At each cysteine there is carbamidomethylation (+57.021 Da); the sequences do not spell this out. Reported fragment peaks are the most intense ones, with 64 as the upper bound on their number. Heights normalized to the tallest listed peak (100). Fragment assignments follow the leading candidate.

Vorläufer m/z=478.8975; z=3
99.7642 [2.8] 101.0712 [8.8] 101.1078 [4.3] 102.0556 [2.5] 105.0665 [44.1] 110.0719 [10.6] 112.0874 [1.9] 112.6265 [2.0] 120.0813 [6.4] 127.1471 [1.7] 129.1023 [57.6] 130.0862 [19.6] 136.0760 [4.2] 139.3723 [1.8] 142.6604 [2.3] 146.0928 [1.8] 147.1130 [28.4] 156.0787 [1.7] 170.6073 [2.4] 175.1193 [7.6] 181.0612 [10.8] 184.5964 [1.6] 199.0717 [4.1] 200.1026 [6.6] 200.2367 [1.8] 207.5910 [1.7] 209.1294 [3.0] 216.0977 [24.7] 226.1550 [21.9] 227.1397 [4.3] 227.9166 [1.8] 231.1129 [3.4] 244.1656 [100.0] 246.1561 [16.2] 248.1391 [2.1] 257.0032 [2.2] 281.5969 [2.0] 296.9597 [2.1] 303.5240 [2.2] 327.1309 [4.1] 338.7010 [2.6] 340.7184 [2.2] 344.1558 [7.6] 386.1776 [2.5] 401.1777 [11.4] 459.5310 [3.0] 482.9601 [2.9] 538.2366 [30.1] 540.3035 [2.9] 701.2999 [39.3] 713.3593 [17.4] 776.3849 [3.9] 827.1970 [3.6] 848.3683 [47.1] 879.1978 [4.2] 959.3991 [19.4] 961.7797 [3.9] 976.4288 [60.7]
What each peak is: 147.1130 -> y1 +K | 244.1656 -> y2 +P | 216.0977 -> b2 +SQ | 344.1558 -> b3 +Q | 129.1023 -> y1-H2O | 130.0862 -> y1-NH3 | 226.1550 -> y2-H2O | 227.1397 -> y2-NH3 | 199.0717 -> b2-NH3 | 327.1309 -> b3-NH3 | 401.1777 -> internal RED | 538.2366 -> internal HRED | 101.0712 -> Q immonium | 101.1078 -> K immonium | 102.0556 -> E immonium | 110.0719 -> H immonium | 112.0874 -> R-NH3 immonium | 120.0813 -> F immonium | 136.0760 -> Y immonium
Candidates, best first:
  SQQFYHREDPK (confidence 90%)
Elemental formula: C63H91N19O20; Mass error: +1.3 ppm; Intensity explained: 51%; Bonds covered: 4 of 10; Protein: Alpha-1,4 glucan phosphorylase (A0A3Q0KNL7); Taxon: Schistosoma mansoni; Neutral mass: 1433.671 Da

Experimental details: Sample origin: Schistosoma mansoni. Digest: trypsin.